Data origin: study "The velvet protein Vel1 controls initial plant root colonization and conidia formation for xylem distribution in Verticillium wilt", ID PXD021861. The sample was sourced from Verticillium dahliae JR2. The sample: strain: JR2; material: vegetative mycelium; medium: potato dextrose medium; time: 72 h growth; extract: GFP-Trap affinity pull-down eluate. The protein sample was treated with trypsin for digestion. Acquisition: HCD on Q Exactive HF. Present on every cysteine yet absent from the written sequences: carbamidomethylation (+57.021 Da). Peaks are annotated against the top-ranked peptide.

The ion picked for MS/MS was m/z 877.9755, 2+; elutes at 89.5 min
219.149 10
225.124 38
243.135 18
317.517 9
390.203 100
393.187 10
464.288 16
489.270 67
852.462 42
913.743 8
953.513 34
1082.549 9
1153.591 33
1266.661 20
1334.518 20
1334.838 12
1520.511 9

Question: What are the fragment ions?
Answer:
464.288  y4+
852.462  y8+
953.513  y9+ +T
1082.549  y10+ +E
1153.591  y11+ +A
1266.661  y12+ +L
243.135  b2+ +[Acetyl]-SL
390.203  b3+ +F
489.270  b4+ +V
225.124  b2-H2O+

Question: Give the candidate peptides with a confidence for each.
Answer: [Acetyl]-SLFVLAETPAGYGLFK, 0.99

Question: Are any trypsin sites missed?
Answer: There are none.

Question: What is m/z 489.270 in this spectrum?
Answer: m/z 489.270 is assigned as b4+, that is, the first 4 residues (SLFV), charge 1+.